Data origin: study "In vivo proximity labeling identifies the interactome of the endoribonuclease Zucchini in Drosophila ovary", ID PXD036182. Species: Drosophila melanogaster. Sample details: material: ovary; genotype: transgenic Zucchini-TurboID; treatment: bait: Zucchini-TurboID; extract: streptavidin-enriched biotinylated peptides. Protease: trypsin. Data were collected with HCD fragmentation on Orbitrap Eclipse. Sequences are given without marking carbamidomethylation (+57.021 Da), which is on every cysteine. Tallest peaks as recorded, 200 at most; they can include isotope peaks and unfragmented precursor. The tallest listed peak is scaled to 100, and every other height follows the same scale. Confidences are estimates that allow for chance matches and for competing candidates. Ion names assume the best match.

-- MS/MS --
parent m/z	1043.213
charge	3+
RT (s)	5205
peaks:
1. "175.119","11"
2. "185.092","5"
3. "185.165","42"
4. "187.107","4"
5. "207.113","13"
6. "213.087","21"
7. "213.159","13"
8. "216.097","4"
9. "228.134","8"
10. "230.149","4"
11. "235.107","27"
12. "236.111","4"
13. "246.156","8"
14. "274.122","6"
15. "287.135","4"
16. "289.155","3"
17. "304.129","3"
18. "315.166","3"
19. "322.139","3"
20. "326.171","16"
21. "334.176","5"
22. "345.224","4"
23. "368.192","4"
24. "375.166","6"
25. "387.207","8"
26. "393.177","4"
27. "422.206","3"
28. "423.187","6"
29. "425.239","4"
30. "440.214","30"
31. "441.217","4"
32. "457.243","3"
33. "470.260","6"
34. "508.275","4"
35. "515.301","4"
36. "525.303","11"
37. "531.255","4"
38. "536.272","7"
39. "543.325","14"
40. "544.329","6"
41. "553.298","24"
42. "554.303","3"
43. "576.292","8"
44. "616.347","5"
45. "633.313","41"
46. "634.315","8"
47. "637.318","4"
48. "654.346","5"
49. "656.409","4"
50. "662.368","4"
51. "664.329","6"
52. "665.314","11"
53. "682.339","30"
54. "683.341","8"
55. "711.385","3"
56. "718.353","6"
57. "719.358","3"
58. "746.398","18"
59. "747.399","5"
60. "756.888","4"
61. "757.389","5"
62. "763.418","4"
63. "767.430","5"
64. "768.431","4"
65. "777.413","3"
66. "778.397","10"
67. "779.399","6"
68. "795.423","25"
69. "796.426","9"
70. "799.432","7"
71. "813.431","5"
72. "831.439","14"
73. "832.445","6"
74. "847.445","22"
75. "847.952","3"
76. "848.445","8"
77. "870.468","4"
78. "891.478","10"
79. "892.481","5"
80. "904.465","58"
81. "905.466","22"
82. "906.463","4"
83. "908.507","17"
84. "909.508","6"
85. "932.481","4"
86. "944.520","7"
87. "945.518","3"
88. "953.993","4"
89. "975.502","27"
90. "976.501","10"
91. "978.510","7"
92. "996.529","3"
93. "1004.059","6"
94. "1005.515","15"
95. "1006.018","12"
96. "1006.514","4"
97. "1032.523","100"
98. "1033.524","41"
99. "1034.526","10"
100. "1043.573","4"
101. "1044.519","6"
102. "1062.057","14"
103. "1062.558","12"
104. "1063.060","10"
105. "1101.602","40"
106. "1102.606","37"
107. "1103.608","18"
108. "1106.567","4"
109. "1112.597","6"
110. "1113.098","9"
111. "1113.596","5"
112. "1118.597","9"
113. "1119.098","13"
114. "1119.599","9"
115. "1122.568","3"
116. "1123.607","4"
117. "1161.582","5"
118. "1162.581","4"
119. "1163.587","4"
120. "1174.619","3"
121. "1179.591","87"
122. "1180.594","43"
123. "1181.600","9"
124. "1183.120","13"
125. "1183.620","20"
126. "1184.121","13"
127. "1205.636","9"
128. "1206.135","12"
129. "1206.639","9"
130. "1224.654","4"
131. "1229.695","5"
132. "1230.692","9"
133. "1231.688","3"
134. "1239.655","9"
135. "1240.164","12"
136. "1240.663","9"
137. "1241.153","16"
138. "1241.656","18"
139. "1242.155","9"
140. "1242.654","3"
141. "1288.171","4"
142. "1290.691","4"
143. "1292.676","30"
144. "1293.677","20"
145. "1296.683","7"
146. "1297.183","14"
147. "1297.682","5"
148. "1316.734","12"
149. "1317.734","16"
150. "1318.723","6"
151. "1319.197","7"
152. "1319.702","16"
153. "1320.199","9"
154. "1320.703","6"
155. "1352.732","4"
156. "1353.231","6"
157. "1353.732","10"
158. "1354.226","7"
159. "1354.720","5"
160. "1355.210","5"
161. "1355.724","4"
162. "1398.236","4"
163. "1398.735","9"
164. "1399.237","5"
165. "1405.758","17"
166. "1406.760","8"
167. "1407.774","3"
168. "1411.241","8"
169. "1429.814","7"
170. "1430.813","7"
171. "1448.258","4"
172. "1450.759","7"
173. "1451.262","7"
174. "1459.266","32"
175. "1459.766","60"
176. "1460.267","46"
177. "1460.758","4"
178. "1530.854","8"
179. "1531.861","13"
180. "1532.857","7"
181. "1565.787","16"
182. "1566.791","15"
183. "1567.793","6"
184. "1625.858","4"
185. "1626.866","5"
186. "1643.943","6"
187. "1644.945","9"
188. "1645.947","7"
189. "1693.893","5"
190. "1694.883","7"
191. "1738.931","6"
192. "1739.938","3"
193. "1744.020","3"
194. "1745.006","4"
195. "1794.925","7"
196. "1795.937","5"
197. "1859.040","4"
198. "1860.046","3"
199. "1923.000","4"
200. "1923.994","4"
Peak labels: 175.119 -> y1 +R | 345.224 -> y3 +LG | 543.325 -> y5 +PT | 656.409 -> y6 +L | 1101.602 -> y10 | 1229.695 -> y11 +K | 1316.734 -> y12 +S | 1429.814 -> y13 +L | 1530.854 -> y14 +T | 1643.943 -> y15 +L | 235.107 -> b2 +YA | 334.176 -> b3 +V | 531.255 -> b6-H2O | 207.113 -> a2 | 236.111 -> b2 isotope | 544.329 -> y5 isotope | 1102.606 -> y10 isotope | 1103.608 -> y10 2nd isotope | 1317.734 -> y12 isotope | 1430.813 -> y13 isotope | 1531.861 -> y14 isotope | 1532.857 -> y14 2nd isotope | 1644.945 -> y15 isotope | 1645.947 -> y15 2nd isotope
Top candidate: YAVSAGVAWSMFDVLTLSKPQGYLPTLGR (90%)
Molecular formula: C145H223N35O40S
Theoretical neutral mass: 3126.6212 Da
Bond coverage: 12 of 28
Precursor neutral mass: 3126.617 Da